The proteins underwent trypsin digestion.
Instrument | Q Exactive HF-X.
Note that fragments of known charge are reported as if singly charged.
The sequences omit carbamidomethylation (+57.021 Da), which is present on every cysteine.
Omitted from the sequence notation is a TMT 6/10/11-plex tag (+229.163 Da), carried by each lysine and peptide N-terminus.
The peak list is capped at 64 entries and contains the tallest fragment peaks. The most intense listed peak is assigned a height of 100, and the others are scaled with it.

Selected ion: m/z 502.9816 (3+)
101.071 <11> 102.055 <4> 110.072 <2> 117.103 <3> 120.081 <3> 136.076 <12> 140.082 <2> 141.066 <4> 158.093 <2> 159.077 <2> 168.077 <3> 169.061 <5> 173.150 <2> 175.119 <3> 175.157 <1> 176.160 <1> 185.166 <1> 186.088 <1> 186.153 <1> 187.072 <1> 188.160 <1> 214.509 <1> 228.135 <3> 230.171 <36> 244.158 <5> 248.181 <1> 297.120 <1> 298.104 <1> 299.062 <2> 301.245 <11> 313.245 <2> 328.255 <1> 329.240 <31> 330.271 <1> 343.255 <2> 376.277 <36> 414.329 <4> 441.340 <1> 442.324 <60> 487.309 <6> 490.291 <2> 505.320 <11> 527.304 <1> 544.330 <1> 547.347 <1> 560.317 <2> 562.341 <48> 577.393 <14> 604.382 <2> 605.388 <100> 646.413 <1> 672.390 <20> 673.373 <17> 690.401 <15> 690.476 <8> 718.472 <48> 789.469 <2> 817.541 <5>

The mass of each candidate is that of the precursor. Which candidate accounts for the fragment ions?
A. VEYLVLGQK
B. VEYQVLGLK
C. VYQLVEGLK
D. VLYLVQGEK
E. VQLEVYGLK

The answer is D. Ion matches (b and y): 2 for A, 2 for B, 2 for C, 10 for D and 2 for E.

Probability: 99%
Explained peaks:
b_3: 605.39
b_2: 442.32
b_4: 718.47
y_3: 562.34
cleaved tag: 230.17
y_1: 376.28
b_1: 329.24
y_4-H2O: 672.39
y_4-NH3: 673.37
y_4: 690.40
a_3: 577.39
imm(Y): 136.08
imm(Q): 101.07
y_2: 505.32
a_1: 301.25
a_4: 690.48
y_2-H2O: 487.31
internal GE-H2O: 169.06
y_2-H2O(2+): 244.16
b_5: 817.54
a_2: 414.33
imm(E): 102.06
internal VQ: 228.14
y_5: 789.47
internal GE-CO: 159.08
internal QG-CO: 158.09
internal QG: 186.09
internal GE: 187.07
y_3-H2O: 544.33